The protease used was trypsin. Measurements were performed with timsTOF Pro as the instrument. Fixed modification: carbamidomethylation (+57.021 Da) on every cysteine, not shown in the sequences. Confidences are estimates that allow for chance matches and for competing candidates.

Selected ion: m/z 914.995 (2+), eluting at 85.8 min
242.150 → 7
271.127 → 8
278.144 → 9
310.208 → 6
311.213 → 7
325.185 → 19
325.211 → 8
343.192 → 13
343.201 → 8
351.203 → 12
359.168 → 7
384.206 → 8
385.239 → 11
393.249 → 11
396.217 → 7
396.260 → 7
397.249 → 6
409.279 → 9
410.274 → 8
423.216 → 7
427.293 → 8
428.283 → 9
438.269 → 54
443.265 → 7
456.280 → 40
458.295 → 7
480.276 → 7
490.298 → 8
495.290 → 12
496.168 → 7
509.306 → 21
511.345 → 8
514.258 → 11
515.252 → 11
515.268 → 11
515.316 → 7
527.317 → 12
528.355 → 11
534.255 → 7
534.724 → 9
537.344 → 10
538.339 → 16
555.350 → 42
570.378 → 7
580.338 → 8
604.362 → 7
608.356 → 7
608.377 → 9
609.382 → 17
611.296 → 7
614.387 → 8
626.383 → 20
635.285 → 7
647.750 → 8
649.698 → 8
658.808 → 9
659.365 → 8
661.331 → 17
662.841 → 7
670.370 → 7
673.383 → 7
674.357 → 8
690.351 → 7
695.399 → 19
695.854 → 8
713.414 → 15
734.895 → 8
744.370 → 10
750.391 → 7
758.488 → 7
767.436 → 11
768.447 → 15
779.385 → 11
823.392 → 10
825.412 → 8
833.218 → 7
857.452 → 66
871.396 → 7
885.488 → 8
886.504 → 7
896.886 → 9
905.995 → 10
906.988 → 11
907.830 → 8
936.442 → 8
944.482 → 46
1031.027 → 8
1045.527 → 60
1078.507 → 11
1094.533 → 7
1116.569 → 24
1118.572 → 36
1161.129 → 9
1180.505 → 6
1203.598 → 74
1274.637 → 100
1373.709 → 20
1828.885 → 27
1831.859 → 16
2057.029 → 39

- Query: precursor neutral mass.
  1827.975 Da, the result of (m/z minus 1.00728) times 2.

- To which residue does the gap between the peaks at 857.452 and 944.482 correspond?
  The match is serine (S): gap 87.030, residue mass 87.032.

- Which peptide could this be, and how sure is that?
  AGLTLVASATSPVFYGFK
Probability correct: 99%

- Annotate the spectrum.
  351.20 → y3+
514.26 → y4+
661.33 → y5+
857.45 → y7+
944.48 → y8+
1045.53 → y9+
1116.57 → y10+
1203.60 → y11+
1274.64 → y12+
1373.71 → y13+
242.15 → b3+
343.20 → b4+
456.28 → b5+
555.35 → b6+
626.38 → b7+
713.41 → b8+
885.49 → b10+
734.90 → y14-H2O++
325.19 → b4-H2O+
438.27 → b5-H2O+
537.34 → b6-H2O+
608.38 → b7-H2O+
695.40 → b8-H2O+
428.28 → a5+
906.00 → precursor-H2O++
427.29 → int. LTLV

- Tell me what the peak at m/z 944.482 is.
  It is y8+ at m/z 944.482: the last 8 residues (SPVFYGFK), charge 1+.

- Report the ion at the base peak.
  At m/z 1274.637: y12+, corresponding to the last 12 residues (ASATSPVFYGFK), charge 1+.